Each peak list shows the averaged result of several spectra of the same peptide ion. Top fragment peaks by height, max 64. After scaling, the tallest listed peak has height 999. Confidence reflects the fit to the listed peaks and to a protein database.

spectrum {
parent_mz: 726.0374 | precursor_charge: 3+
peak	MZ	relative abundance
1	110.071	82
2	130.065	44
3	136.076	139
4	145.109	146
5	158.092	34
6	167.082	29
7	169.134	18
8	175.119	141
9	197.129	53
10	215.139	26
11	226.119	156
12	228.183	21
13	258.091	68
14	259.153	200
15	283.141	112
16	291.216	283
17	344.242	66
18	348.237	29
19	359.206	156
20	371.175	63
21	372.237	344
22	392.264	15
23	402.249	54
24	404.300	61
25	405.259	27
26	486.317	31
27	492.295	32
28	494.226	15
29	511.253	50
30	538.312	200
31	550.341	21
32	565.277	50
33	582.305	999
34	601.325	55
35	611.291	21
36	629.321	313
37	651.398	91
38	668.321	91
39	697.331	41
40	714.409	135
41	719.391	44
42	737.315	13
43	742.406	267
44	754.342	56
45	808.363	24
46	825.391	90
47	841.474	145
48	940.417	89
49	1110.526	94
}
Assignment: [+144.1021]-NIPC[+57.0215]LVPQGIDQDPYFR
Conf.: confident
Mods: an iTRAQ 4-plex tag on the N-terminus and carbamidomethylation on C4; Formula: C95[13C]3H150N25[15N]O28S; Monoisotopic mass: 2175.0905 Da; Intensity explained: 75%; Bonds covered: 11 of 16
Marked peaks:
| m/z | ion |
|---|---|
| 136.076 | imm. Y |
| 145.109 | intact tag |
| 158.092 | y1-NH3 |
| 169.134 | internal-VP-CO |
| 175.119 | y1 |
| 197.129 | internal-VP |
| 226.119 | internal-PQ |
| 258.091 | internal-PC[+57.0215] |
| 259.153 | b1 |
| 283.141 | y4-NH3²⁺ |
| 344.242 | a2 |
| 371.175 | internal-IPC[+57.0215] |
| 372.237 | b2 |
| 511.253 | internal-PQGID |
| 565.277 | y4-NH3 |
| 582.305 | y4 |
| 601.325 | a4 |
| 629.321 | b4 |
| 668.321 | y11²⁺ |
| 697.331 | y5 |
| 714.409 | a5 |
| 742.406 | b5 |
| 808.363 | y6-NH3 |
| 825.391 | y6 |
| 841.474 | b6 |
| 940.417 | y7 |
| 1110.526 | y9 |

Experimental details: In terms of species, the sample is from Plasmodium falciparum. Ion dissociation was performed by HCD.